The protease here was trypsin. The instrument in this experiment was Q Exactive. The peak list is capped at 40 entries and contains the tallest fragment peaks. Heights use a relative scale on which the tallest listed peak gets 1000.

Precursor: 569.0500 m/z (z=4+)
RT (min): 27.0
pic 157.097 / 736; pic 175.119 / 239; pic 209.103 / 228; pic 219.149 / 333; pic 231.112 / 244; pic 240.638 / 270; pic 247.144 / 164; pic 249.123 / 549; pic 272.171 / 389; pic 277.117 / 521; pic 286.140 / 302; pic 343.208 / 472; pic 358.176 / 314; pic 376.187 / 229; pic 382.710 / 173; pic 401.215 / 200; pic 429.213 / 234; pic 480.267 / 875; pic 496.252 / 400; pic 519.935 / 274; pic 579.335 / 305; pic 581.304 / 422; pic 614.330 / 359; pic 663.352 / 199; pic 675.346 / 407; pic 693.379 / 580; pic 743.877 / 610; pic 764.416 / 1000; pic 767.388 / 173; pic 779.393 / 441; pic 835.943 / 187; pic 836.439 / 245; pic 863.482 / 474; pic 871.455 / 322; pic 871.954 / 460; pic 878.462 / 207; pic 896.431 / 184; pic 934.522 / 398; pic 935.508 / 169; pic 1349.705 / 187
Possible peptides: {"VEFVALAHNDDKAVANVHAPR": 0.98}
Monoisotopic mass: 2272.1713 Da
Matched intensity: 39%
Backbone bonds with an ion: 10 of 20
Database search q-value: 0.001
Neutral mass: 2272.171 Da
Termini: one end was not made by the enzyme
Residues the ladder does not order: V1-F3, V4-K12
Fragment ions: y1 = 175.119; y2 = 272.171; y3 = 343.208; y4 = 480.267; y4++ = 240.638; y5 = 579.335; y6 = 693.379; y7 = 764.416; y7++ = 382.710; y8 = 863.482; y9 = 934.522; b3 = 376.187; b3-H2O = 358.176